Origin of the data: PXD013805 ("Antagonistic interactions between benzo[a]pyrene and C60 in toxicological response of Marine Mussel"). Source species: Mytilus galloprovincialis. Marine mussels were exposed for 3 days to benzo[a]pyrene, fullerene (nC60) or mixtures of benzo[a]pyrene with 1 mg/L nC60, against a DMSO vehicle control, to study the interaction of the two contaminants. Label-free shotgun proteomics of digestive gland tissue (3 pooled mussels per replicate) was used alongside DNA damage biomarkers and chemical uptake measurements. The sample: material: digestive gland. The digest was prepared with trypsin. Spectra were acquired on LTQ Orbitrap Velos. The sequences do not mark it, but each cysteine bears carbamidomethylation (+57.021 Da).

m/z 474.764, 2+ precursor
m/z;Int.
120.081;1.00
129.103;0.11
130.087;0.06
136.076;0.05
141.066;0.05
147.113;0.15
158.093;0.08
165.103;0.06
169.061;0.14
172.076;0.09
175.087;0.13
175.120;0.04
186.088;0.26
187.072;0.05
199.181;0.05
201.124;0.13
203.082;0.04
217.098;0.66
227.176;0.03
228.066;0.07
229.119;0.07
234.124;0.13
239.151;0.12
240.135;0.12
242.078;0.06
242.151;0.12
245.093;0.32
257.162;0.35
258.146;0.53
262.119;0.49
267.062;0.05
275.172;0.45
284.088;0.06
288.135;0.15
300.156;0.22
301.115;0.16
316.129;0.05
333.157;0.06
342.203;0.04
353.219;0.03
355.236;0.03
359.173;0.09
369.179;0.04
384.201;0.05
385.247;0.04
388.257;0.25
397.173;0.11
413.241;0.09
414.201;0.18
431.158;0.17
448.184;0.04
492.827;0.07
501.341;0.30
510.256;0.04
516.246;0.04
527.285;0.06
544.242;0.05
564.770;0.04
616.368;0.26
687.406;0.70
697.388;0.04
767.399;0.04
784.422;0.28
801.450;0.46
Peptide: FNADLIQK
Estimated confidence: 0.99
Alternatives: n/a
Modifications: none
Elemental formula: C43H69N11O13
Monoisotopic mass: 947.5076 Da
Intensity explained: 75%
Backbone bonds with an ion: 7 of 7
Observed mass: 947.513 Da
Assigned peaks:
* 147.113 = y1 +K
* 275.172 = y2 +Q
* 388.257 = y3 +I
* 501.341 = y4 +L
* 616.368 = y5 +D
* 687.406 = y6 +A
* 801.450 = y7 +N
* 262.119 = b2 +FN
* 333.157 = b3 +A
* 448.184 = b4 +D
* 129.103 = y1-H2O
* 130.087 = y1-NH3
* 257.162 = y2-H2O
* 258.146 = y2-NH3
* 784.422 = y7-NH3
* 245.093 = b2-NH3
* 316.129 = b3-NH3
* 431.158 = b4-NH3
* 544.242 = b5-NH3
* 234.124 = a2
* 158.093 = int NA-CO
* 186.088 = int NA
* 187.072 = int AD
* 199.181 = int LI-CO
* 201.124 = int DL-CO
* 227.176 = int LI
* 229.119 = int DL
* 242.151 = int IQ
* 300.156 = int ADL
* 301.115 = int NAD
* 342.203 = int DLI
* 355.236 = int LIQ
* 413.241 = int ADLI
* 414.201 = int NADL
* 120.081 = imm F